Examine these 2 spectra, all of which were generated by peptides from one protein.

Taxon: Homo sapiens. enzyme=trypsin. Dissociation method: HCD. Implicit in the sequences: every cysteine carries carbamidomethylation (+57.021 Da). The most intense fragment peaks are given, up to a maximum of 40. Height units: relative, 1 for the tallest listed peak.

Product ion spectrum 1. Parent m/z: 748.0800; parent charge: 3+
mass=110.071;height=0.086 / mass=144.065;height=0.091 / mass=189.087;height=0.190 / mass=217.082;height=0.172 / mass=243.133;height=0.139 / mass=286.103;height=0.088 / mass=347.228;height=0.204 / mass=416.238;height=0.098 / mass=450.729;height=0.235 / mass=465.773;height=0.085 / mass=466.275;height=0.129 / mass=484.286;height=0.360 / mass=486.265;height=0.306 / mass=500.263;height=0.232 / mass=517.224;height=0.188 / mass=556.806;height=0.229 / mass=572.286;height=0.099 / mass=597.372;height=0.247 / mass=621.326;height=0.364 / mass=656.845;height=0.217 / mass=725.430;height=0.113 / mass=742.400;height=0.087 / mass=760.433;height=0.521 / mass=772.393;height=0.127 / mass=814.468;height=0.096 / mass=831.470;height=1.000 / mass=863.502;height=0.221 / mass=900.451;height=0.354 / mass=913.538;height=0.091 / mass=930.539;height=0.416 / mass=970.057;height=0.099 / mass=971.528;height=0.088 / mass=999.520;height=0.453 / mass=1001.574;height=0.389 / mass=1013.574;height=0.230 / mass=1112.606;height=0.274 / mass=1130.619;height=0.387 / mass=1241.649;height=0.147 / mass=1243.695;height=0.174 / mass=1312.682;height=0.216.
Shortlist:
#1 DTSNVVRQVLEAVAYLHSLK - 0.99
Labelled peaks:
y7 831.47
y6 760.43
b9 999.52
y8 930.54
y9 1001.57
y10 1130.62
b11 2+ 621.33
y4 484.29
b8 900.45
b10 1112.61
y5 597.37
b8 2+ 450.73
b9 2+ 500.26
y18 2+ 1013.57
b10 2+ 556.81
y15 2+ 863.50
b12 2+ 656.85
b12 1312.68
y3 347.23
a2 189.09
b5 517.22
y11 1243.70
b2 217.08
b11 1241.65
internal-LE 243.13
y4-H2O 466.28
b7 772.39
y17 2+ 970.06
y7 2+ 416.24
b3-H2O 286.10
a9 971.53
parent-NH3 3+ 742.40
imm H 110.07
y8 2+ 465.77

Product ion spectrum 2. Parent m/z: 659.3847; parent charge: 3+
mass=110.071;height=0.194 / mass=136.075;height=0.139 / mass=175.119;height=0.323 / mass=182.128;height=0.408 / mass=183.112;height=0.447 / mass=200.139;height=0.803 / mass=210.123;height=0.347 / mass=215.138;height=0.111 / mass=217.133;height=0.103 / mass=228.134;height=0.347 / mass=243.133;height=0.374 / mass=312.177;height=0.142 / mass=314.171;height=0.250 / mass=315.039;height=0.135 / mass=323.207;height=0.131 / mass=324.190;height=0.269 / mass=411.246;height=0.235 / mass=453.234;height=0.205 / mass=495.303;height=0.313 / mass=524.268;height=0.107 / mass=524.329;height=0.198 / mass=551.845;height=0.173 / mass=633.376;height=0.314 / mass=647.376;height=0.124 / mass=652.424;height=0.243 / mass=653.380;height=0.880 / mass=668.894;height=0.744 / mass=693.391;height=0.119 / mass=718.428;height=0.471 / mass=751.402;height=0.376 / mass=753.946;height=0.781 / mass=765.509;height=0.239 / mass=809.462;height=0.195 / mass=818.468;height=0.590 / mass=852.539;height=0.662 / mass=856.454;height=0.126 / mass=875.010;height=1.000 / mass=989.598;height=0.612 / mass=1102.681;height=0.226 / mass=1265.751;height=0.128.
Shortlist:
#1 QVLEAVAYLHSLKIVHR - 0.99
Labelled peaks:
y15 2+ 875.01
parent-H2O 3+ 653.38
a2 200.14
y13 2+ 753.95
y11 2+ 668.89
y7 852.54
y8 989.60
y14 2+ 818.47
y12 2+ 718.43
internal-LE 243.13
b2-H2O 210.12
b2 228.13
y1 175.12
y10 2+ 633.38
y8 2+ 495.30
b3-NH3 324.19
internal-LEA 314.17
y5 652.42
y6 765.51
y3 411.25
y9 1102.68
b4-NH3 453.23
y4 524.33
y14-H2O 2+ 809.46
imm H 110.07
y9 2+ 551.85
y2 312.18
imm Y 136.08
b3-H2O 323.21
y10 1265.75
b8-H2O 856.45
b7-H2O 693.39
internal-LE-CO 215.14
b5-NH3 524.27

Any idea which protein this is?
CaM kinase-like vesicle-associated protein (CAMKV, Q8NCB2).

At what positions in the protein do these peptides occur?
DTSNVVRQVLEAVAYLHSLK (121-140), QVLEAVAYLHSLKIVHR (128-144).

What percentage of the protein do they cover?
The protein has 501 residues and they cover 24 of them (5%).